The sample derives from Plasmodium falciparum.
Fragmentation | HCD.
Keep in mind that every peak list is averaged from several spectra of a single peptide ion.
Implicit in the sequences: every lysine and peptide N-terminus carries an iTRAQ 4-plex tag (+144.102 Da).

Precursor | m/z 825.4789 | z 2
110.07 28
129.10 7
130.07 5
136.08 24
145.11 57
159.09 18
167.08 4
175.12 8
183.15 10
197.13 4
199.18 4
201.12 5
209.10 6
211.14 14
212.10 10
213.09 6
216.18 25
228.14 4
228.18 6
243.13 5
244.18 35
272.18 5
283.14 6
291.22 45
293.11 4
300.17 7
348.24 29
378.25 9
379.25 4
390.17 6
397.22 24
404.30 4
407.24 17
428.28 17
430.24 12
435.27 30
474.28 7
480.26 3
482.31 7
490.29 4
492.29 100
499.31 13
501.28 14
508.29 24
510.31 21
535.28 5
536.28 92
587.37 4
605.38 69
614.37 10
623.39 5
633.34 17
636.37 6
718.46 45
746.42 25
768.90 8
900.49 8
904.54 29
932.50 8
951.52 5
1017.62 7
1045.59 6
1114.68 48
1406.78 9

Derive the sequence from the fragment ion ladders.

The precursor, m/z 825.4789 with charge state 2+, has neutral mass 1648.943 Da.

y ions, from the C-terminus, starting at water plus a proton (19.018):
y1 291.22: +272.20 = K(+144.10)
y2 348.24: +57.02 = G
y3 435.27: +87.03 = S
y4 492.29: +57.02 = G
y5 605.38: +113.09 = L/I
y6 718.46: +113.08 = L/I
y7 904.54: +186.08 = W
y8 1017.62: +113.08 = L/I
y9 1114.68: +97.06 = P
y11 1406.78: +292.10 = a gap (could be E + Y, in either order)
Delta mass, final y ion to intact peptide (MH+): 243.17 = V with the terminal +144.10

Take a proton (1.007) as the start and read the b series from the N-terminus:
b1 244.18: +243.17 = V with the terminal +144.10
b2 407.24: +163.06 = Y
b3 536.28: +129.04 = E
b4 633.34: +97.06 = P
b5 746.42: +113.08 = L/I
b6 932.50: +186.08 = W
b7 1045.59: +113.09 = L/I

Match = VYEPLWLIGSGK, mass (calc.) = 1648.943 Da. The ladders do not distinguish L from I.

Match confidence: 99%
Annotated peaks: 492.29 -> y4 | 536.28 -> b3 | 605.38 -> y5 | 145.11 -> tag ion | 1114.68 -> y9 | 718.46 -> y6 | 291.22 -> y1 | 244.18 -> b1 | 435.27 -> y3 | 904.54 -> y7 | 348.24 -> y2 | 216.18 -> a1 | 746.42 -> b5 | 136.08 -> Imm-Y | 508.29 -> a3 | 397.22 -> internal PLW | 510.31 -> internal PLWL | 159.09 -> Imm-W | 407.24 -> b2 | 633.34 -> b4 | 211.14 -> internal PL | 183.15 -> internal PL-CO | 1406.78 -> y11 | 932.50 -> b6 | 300.17 -> internal LW | 474.28 -> y4-H2O | 1017.62 -> y8 | 1045.59 -> b7 | 390.17 -> internal YEP | 272.18 -> internal LW-CO | 623.39 -> internal PLWLI | 293.11 -> internal YE | 379.25 -> a2 | 587.37 -> y5-H2O